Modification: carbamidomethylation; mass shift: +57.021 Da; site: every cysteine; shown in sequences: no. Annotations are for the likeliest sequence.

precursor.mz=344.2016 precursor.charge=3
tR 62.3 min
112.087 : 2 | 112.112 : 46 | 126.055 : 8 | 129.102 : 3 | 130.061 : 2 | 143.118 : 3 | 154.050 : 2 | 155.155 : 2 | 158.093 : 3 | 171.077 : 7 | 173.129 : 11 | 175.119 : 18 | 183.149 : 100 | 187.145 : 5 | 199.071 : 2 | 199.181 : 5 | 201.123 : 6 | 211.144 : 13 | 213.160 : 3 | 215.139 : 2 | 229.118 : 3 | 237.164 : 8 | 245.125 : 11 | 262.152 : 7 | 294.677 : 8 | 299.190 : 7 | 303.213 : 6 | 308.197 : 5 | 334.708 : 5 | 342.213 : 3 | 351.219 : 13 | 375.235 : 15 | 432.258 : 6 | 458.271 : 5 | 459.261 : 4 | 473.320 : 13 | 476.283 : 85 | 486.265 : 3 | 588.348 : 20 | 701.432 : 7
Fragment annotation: y1 +R 175.12 | y2 +K 303.21 | y4 +GI 473.32 | y4²⁺ 237.16 | y5 +D 588.35 | y5²⁺ 294.68 | y6 +L 701.43 | y6²⁺ 351.22 | y1-NH3 158.09 | y6-H2O²⁺ 342.21 | b2-H2O 199.07 | Imm-R-NH3 112.09
Best match: ESLLDGIKR, confident
Modifications: none
Formula: C44H79N13O15
Monoisotopic mass: 1029.5819 Da
From protein: Adenosylhomocysteinase (100101173, Q1HPU7)
Protein positions: 196-204
Species: Bombyx mori
Order not shown by the fragments: E1-L3, G6-I7

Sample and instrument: This one is from Bombyx mori. Sample details: material: whole animal; time: egg, freshly laid (white); stage: egg. Digestion of the proteins employed trypsin. Mass spectrometer: Orbitrap Exploris 480. Fragmentation method: HCD.